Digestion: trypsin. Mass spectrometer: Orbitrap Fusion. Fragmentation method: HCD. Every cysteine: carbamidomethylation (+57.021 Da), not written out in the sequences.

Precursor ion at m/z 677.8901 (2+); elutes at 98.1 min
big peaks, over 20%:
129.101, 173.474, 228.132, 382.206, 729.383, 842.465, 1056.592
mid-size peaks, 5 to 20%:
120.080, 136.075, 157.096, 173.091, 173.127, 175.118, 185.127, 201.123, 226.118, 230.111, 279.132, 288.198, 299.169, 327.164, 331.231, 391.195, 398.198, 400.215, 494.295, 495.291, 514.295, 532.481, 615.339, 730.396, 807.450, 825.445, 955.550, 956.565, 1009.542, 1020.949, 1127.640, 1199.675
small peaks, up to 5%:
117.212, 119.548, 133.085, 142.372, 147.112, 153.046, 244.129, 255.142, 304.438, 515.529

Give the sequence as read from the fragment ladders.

Neutral mass 1353.766 Da (precursor m/z 677.8901, 2+).

We read the y series from the C-terminus, starting from water plus a proton (19.018):
y1 175.118: +156.100 = R
y2 288.198: +113.080 = L/I
y4 514.295: +226.097 = tentatively E + P, order unknown
y5 615.339: +101.044 = T
y6 729.383: +114.044 = N
y7 842.465: +113.082 = L/I
y8 955.550: +113.085 = L/I
y9 1056.592: +101.042 = T
y10 1127.640: +71.048 = A
Last y -> MH+ (whole peptide): 227.13 = tentatively A + R, or L/I + N, or Q + V, order unknown

b series, reading in from the N-terminus, initial value a proton (1.007):
b 157.096: +156.089 = tentatively R, or G + V, order unknown
b 228.132: +71.036 = A
b 299.169: +71.037 = A
b 400.215: +101.046 = T

Combined: [gap 156.089]AATLLNT[gap 226.097]LR. These steps give only the mass of each gap. Mass does not tell L from I, so L stands for either.

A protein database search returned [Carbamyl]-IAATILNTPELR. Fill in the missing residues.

156.089: [Carbamyl]-I, 156.090 by calculation
226.097: PE, 226.095 by calculation
Total: 1353.762 Da calculated, 1353.766 Da from the precursor.

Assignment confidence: 90%
Assigned peaks: 129.101 a1, 157.096 b1, 173.091 int(AT), 175.118 y1, 226.118 int(AAT-H2O), 228.132 b2, 244.129 int(AAT), 288.198 y2, 299.169 b3, 382.206 b4-H2O, 400.215 b4, 495.291 b5-H2O, 514.295 y4, 615.339 y5, 729.383 y6, 825.445 y7-NH3, 842.465 y7, 955.550 y8, 1056.592 y9, 1127.640 y10